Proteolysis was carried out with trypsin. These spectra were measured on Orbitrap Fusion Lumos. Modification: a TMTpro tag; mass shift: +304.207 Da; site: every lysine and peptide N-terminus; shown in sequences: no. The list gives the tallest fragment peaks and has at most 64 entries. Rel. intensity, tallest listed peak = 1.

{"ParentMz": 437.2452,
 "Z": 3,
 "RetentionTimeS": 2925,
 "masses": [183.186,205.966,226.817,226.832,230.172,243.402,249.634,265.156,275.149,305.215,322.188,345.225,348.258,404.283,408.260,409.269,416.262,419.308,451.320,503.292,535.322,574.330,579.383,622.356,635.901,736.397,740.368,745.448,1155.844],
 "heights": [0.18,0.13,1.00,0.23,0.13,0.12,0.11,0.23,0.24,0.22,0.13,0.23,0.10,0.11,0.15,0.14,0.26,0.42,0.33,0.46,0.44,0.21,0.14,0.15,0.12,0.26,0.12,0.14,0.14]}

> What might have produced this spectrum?
MVSNASALGR
Chance of being right: 98%

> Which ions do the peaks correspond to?
503.292	y5
535.322	b2
416.262	y4
736.397	b4
345.225	y3
305.215	intact tag
574.330	y6
408.260	a1
622.356	b3

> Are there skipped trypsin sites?
None.

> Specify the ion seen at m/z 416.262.
Ion: y4. m/z: 416.262. Corresponds to the last 4 residues (ALGR), charge 1+.

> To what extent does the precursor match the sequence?
The expected m/z is 437.2454, making the error -0.5 ppm.

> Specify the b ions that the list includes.
b2, b3 and b4.